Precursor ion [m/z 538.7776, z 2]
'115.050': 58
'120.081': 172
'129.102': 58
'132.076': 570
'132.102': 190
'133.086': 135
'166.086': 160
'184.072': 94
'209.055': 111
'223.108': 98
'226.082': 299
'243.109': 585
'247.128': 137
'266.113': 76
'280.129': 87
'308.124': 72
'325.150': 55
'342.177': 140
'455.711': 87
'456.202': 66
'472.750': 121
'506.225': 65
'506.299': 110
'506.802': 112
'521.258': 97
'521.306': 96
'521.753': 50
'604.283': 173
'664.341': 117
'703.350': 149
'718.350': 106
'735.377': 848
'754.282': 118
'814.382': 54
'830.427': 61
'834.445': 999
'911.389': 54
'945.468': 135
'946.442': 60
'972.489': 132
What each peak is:
ion	m/z
y1 +L	132.10
y2 +D	247.13
y5 +RFN	664.34
y6 +A	735.38
y7 +V	834.45
b2 +NQ	243.11
b3 +V	342.18
b7	830.43
y6-NH3	718.35
y8-H2O²⁺	472.75
b2-NH3	226.08
b3-NH3	325.15
imm F	120.08
ID: NQVARFNDL (0.99)
Modified residues: none | Calculated monoisotopic mass: 1075.5411 Da | Mass error: -0.4 ppm | Matched intensity: 55% | Precursor neutral mass: 1075.541 Da | Residues whose order the peaks leave open: N1-Q2, R5-N7

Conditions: Sample organism: Homo sapiens. Data were acquired on peptides that had not been treated with a protease. Spectra were recorded on Q Exactive using HCD fragmentation.